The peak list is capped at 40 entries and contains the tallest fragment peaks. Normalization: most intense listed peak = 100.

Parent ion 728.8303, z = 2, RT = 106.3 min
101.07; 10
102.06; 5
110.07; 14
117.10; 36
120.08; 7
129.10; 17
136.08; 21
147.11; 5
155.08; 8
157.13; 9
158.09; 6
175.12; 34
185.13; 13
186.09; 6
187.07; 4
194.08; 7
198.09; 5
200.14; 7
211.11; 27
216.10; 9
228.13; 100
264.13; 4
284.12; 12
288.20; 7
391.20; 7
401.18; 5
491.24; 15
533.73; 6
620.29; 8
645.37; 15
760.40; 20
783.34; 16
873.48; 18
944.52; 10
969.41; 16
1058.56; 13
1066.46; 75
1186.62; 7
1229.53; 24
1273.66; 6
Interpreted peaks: 101.07 is imm Q | 102.06 is imm E | 136.08 is imm Y | 155.08 is int PG | 158.09 is y1-NH3 | 175.12 is y1 | 187.07 is int GE | 200.14 is a2 | 211.11 is b2-NH3 | 228.13 is b2 | 284.12 is int PGE | 391.20 is b3 | 491.24 is y4 | 533.73 is y9²⁺ | 620.29 is y5 | 783.34 is y6 | 969.41 is y8 | 1066.46 is y9 | 1229.53 is y10
Best hit: VQYPGEYEAMNR
Probability correct: 99%
Modifications: none | Calculated mass: 1455.6453 Da | Mass error: +0.5 ppm | Bond coverage: 7 of 11 | Protein match: Malate/L-lactate dehydrogenase (L490_4348, A0ABR4RLL8) | Residues: 307-318 | Protein's organism: Bordetella bronchiseptica | Neutral mass: 1455.646 Da | Order not fixed by the main ion series: V1-Q2, G5-E6, A9-N11

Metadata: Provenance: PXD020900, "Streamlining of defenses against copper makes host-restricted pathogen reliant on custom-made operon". Sample species: Bordetella bronchiseptica. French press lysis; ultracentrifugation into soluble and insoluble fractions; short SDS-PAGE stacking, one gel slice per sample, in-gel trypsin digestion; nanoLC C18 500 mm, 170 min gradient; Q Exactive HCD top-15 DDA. Recorded for this sample: material: cells; medium: Stainer-Scholte medium. The proteins had been digested by trypsin. Instrument: Q Exactive.